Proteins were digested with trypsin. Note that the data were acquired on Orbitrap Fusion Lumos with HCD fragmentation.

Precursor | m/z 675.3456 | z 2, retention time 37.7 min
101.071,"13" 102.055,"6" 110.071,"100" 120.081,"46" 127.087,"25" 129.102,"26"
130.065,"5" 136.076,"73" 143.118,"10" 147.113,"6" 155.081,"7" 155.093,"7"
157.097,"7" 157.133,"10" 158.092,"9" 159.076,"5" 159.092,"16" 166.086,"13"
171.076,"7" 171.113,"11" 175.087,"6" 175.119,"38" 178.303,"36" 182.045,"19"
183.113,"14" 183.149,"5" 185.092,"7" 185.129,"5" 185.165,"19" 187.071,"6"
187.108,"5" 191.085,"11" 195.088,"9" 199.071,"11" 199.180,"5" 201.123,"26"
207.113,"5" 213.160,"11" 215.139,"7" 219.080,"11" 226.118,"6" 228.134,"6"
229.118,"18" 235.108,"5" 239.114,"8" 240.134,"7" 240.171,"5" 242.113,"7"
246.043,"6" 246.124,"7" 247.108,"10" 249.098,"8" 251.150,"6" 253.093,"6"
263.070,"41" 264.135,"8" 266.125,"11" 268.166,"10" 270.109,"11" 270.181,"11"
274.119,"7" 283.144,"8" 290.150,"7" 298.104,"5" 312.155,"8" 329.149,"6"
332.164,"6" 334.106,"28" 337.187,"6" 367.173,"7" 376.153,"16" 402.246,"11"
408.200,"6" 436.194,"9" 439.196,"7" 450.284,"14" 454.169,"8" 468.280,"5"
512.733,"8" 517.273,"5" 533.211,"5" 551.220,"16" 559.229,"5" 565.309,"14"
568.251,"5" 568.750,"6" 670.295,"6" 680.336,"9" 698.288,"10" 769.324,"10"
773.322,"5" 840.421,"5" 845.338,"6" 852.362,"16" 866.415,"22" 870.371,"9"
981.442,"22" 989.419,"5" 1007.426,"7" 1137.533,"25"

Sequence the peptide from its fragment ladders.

The precursor m/z of 675.3456 at charge 2+ translates to a neutral mass of 1348.677 Da.

y series from the C-terminal end, starting value H2O + H+ (19.018):
y1 175.119: +156.101 = R
y3 450.284: +275.165 = tentatively F + K, order unknown
y4 565.309: +115.025 = D
y5 680.336: +115.027 = D
y6 866.415: +186.079 = W
y7 981.442: +115.027 = D
y? 1137.533: +156.091 = tentatively R, or G + V, order unknown
What remains between the final y ion and the whole peptide (MH+)? 212.15 = tentatively L/I + V, order unknown

b ions in order from the N-terminus, measured from a proton (1.007):
b2 213.160: +212.153 = tentatively L/I + V, order unknown
b3 270.181: +57.021 = G

The complement of y 981.442 lies 99.07 from b 270.181: V

Result: <212.153>GVDWDD<275.165>R, incomplete where a mass is shown.

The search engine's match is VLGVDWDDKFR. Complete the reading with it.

- VL: calculated 212.152, observed 212.153
- KF: calculated 275.163, observed 275.165
The peptide's calculated mass is 1348.678 Da.

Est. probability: 99%
Interpreted peaks: 175.119 = y1 +R, 450.284 = y3 +KF, 565.309 = y4 +D, 680.336 = y5 +D, 866.415 = y6 +W, 981.442 = y7 +D, 1137.533 = y9 +GV, 213.160 = b2 +VL, 270.181 = b3 +G, 158.092 = y1-NH3, 185.165 = a2, 120.081 = immonium F, 159.092 = immonium W